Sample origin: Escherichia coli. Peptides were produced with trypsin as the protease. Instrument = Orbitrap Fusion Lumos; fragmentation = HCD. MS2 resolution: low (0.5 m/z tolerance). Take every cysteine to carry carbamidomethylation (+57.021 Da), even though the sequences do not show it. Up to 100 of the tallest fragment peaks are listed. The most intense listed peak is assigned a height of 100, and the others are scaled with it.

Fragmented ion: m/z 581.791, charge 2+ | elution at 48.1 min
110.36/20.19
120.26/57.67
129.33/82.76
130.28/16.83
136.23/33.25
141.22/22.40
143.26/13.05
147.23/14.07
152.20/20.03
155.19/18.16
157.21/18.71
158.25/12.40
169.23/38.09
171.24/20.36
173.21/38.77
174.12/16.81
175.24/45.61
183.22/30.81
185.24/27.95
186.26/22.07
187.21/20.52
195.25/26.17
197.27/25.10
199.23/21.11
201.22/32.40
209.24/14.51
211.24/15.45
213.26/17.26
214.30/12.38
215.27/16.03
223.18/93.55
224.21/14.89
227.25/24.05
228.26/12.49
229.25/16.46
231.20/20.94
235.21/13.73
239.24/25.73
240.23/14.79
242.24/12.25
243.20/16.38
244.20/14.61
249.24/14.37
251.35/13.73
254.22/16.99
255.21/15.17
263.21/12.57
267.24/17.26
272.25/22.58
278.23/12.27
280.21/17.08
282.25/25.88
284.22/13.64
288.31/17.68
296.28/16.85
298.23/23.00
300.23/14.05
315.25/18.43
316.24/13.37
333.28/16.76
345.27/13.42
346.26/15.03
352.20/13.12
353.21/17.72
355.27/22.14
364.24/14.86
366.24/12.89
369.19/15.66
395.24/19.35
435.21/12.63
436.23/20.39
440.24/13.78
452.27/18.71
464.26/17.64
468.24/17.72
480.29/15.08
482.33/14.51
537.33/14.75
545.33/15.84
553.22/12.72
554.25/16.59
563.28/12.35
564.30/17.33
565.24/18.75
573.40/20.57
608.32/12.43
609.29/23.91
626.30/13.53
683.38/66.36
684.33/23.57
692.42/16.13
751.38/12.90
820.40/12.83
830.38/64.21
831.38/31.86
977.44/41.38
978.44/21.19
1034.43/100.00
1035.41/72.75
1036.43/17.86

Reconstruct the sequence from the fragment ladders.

Neutral mass 1161.567 Da (precursor m/z 581.791, 2+).

y series, C-terminal residue first, counted from water plus a proton (19.018):
y1 175.24: +156.22 = R
y3 436.23: +260.99 = maybe C(+57.02) + T, or F + N, or M(+15.99) + N; order not shown
y 626.30: +190.07 = a stretch that the mass alone does not identify
y 683.38: +57.08 = G
y 830.38: +147.00 = F
y 977.44: +147.06 = F
y 1034.43: +56.99 = G
Last y ion to MH+: 128.14 = K/Q

b ions, from the N-terminus, starting at a proton (1.007):
b 480.29: +479.28 = a stretch that the mass alone does not identify
b 537.33: +57.04 = G

These singly charged ions give only part of the sequence: (K/Q)GFFG{190.07}{260.99}R.

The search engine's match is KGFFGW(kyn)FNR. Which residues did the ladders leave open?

W(kyn) accounts for the 190.07 gap (calc. 190.074).
FN accounts for the 260.99 gap (calc. 261.111).
Its calculated mass is 1161.572 Da, and the precursor gives 1161.567.

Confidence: fairly high
Annotation: 1034.43 [y8], 1035.41 [y8 M+1], 683.38 [y5], 830.38 [y6], 120.26 [imm F], 175.24 [y1], 977.44 [y7], 831.38 [y6 M+1], 609.29 [y4-NH3], 684.33 [y5 M+1], 978.44 [y7 M+1], 436.23 [y3], 315.25 [b3-H2O], 480.29 [b4], 537.33 [b5], 626.30 [y4]